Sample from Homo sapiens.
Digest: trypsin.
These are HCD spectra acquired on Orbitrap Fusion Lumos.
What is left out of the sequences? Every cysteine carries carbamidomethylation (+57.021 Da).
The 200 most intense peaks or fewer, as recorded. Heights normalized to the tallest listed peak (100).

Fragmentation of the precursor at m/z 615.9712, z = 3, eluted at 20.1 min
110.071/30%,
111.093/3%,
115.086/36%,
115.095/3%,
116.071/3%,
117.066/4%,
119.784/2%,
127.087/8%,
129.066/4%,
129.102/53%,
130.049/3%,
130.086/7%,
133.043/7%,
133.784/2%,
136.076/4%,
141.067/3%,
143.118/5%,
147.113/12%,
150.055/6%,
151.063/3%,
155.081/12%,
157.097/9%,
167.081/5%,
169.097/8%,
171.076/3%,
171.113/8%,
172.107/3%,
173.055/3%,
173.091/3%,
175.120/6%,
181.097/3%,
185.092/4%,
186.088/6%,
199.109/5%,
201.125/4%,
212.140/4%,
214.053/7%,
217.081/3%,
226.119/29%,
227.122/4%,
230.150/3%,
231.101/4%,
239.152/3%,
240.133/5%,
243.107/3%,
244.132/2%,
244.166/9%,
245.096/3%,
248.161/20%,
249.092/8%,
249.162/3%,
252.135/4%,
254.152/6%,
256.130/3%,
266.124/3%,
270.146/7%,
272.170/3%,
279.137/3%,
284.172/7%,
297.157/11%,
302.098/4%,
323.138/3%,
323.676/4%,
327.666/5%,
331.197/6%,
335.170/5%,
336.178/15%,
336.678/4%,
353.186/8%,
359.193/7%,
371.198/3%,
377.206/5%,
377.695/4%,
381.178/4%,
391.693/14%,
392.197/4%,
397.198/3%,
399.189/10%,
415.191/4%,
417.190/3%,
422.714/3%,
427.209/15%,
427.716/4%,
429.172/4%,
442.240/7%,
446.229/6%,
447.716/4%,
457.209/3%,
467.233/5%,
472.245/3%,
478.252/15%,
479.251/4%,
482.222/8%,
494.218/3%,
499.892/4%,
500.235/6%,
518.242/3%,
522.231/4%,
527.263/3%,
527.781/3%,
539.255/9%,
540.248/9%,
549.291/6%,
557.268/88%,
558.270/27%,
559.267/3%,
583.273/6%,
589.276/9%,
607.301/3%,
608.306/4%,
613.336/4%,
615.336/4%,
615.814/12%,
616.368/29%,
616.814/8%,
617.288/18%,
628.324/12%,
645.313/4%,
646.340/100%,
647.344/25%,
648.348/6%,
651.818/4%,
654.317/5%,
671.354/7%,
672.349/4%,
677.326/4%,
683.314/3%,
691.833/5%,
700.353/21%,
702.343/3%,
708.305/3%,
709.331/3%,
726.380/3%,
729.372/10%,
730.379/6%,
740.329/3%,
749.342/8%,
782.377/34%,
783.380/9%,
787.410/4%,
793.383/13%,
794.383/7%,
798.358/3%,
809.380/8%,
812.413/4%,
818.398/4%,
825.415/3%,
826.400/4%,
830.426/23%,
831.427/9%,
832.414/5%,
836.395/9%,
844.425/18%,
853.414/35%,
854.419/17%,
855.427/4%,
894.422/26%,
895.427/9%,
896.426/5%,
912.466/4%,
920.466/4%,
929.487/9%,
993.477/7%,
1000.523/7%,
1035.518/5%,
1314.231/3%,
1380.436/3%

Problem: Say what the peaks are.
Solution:
mz,ion
646.340,y6
557.268,b5
129.102,y1-H2O
853.414,b8
782.377,b7
226.119,PQ internal
558.270,b5 M+1
894.422,y8
647.344,y6 M+1
830.426,y8-CH4SO
248.161,y2
854.419,b8 M+1
478.252,y4
427.209,b8++
391.693,b7++
793.383,y7
155.081,AT-H2O internal
147.113,y1
628.324,y6-H2O
297.157,PQA internal
399.189,PATE internal
729.372,y7-CH4SO
831.427,y8-CH4SO M+1
783.380,b7 M+1
929.487,y9-CH4SO
895.427,y8 M+1
539.255,b5-H2O
836.395,b8-NH3
540.248,b5-NH3
169.097,PA internal
249.092,TM[+15.9949] internal
171.113,AV internal
794.383,y7 M+1
130.086,y1-NH3
359.193,y3-H2O
993.477,y9
270.146,PAT internal
442.240,b4
186.088,NA internal
500.235,PATET internal
730.379,y7-CH4SO M+1
549.291,y5
648.348,y6 M+2
1035.518,b10-H2O
143.118,AV-CO internal
240.133,b2-NH3
654.317,b6
896.426,y8 M+2
327.666,b6++
377.206,y3
855.427,b8 M+2
252.135,PAT-H2O internal
323.676,y6++
447.716,y8++
201.125,VT internal
479.251,y4 M+1
227.122,PQ internal M+1
392.197,b7++ M+1
429.172,QNAD internal
645.313,y12++
230.150,y2-H2O
527.263,b10++
239.152,b2-H2O
173.091,AT internal
279.137,b5++
371.198,b3
397.198,y7++
245.096,M[+15.9949]P internal
243.107,QN internal
116.071,y2-NH3++

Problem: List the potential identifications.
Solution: KQNADPQAVTM[+15.9949]PATETK (99%)